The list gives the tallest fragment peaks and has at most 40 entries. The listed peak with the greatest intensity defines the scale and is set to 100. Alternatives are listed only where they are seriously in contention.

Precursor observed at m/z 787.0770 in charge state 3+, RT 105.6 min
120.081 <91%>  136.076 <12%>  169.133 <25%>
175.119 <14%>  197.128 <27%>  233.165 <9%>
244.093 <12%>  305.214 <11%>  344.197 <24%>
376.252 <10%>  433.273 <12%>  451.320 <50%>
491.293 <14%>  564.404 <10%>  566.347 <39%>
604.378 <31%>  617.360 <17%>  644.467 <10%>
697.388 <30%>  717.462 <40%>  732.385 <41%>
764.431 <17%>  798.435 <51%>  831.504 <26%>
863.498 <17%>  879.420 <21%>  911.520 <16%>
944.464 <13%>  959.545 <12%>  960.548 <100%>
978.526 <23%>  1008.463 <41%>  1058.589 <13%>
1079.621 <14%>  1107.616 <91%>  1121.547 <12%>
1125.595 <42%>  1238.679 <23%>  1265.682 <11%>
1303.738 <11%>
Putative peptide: (+304.21)-AGPSDM(+15.99)ELLFDVFLETVR
Assignment confidence: very strong, 99%
Mods: a TMTpro tag on the N-terminus and oxidation on M6
Formula: C100[13C]7H168N22[15N]2O33S
Calculated monoisotopic mass: 2358.2102 Da
Intensity explained: 38%
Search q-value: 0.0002
Source protein: Multifunctional protein CAD (Cad, A0A8I5ZMM2)
Protein positions: 420-437
Fragment assignments: F immonium = 120.081; y_9 = 1125.595; b_7 = 1008.463; b_5 = 732.385; y_8 = 978.526; y_10 = 1238.679; b_6 = 879.420; b_4 = 617.360; y_6 = 764.431; y_7 = 863.498; y_1 = 175.119; b_7-CH4SO = 944.464; b_2 = 433.273; b_8 = 1121.547; whole tag = 305.214; b_1 = 376.252
Further peaks fit a co-eluting peptide: (+304.21)-WLLNEFPVFITMDK(+304.21) (3+, m/z 787.78): y_1 = 451.320; y_2 = 566.347; b_2 = 604.378; y_3 = 697.388; b_3 = 717.462; y_4 = 798.435; b_4 = 831.504; y_5 = 911.520; b_5 = 960.548; y_6 = 1058.589; b_6 = 1107.616; b_8 = 1303.738

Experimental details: Biological source: Rattus norvegicus. Experimental condition: material: hippocampus; time: young adult (8 weeks old at start); tmt mix: ethanol gavage and water gavage rats; fraction: 23. The digestion used trypsin. The mass spectrometer used for acquisition was Q Exactive HF.